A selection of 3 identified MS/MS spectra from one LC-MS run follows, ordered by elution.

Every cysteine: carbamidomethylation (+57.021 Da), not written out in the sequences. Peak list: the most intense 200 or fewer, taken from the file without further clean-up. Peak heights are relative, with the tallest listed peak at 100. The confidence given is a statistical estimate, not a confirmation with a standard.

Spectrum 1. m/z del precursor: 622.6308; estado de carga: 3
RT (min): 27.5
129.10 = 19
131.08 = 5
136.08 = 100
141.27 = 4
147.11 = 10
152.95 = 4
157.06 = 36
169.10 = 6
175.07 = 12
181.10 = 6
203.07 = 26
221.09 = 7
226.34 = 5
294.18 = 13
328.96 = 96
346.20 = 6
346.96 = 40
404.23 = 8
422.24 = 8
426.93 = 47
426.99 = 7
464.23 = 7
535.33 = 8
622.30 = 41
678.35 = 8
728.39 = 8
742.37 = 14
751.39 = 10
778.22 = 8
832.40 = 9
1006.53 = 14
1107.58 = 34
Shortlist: {"SDYGAQHTSQQQLQFK": 0.90}
Peaks accounted for: y1 at 147.11, y2 at 294.18, y3 at 422.24, y4 at 535.33, y8 at 1006.53, y9 at 1107.58, y14(2+) at 832.40, b2 at 203.07, y1-H2O at 129.10, y3-H2O at 404.23, y13-NH3(2+) at 742.37, a2 at 175.07, YG internal at 221.09, imm(Y) at 136.08

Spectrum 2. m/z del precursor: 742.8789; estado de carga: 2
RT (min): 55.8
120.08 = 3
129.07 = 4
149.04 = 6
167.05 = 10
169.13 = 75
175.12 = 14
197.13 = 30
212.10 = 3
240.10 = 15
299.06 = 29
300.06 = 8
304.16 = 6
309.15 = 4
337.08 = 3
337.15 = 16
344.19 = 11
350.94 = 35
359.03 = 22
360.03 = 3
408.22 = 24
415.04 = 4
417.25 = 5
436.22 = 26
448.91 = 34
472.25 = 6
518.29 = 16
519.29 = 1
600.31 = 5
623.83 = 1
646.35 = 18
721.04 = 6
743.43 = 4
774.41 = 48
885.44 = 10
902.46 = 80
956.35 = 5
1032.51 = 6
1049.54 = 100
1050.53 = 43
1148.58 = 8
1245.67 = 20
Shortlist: {"(pyro)-QQPVFQQQTLER": 0.99}
Peaks accounted for: y1 at 175.12, y2 at 304.16, y3 at 417.25, y4 at 518.29, y5 at 646.35, y6 at 774.41, y7 at 902.46, y8 at 1049.54, y9 at 1148.58, y10 at 1245.67, b2 at 240.10, b3 at 337.15, b4 at 436.22, y7-NH3 at 885.44, y8-NH3 at 1032.51, a2 at 212.10, a3 at 309.15, a4 at 408.22, PV-CO internal at 169.13, PV internal at 197.13, PVF internal at 344.19, QPVF internal at 472.25, imm(F) at 120.08, y4 M+1 at 519.29

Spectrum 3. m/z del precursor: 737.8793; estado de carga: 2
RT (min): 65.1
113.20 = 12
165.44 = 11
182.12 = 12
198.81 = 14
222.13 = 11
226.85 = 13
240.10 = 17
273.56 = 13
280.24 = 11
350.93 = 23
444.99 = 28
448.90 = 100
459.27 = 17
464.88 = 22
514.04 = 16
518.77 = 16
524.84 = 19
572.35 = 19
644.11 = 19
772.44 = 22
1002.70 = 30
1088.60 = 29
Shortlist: {"(ac)-SQESQTSLLGNLR": 0.90}
Peaks accounted for: y4 at 459.27, y5 at 572.35, y10 at 1088.60, b2-H2O at 240.10

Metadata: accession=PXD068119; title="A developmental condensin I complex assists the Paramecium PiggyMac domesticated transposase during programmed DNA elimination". Source organism: Paramecium tetraurelia. Proteolysis: trypsin. Mass spectrometer: timsTOF Pro 2.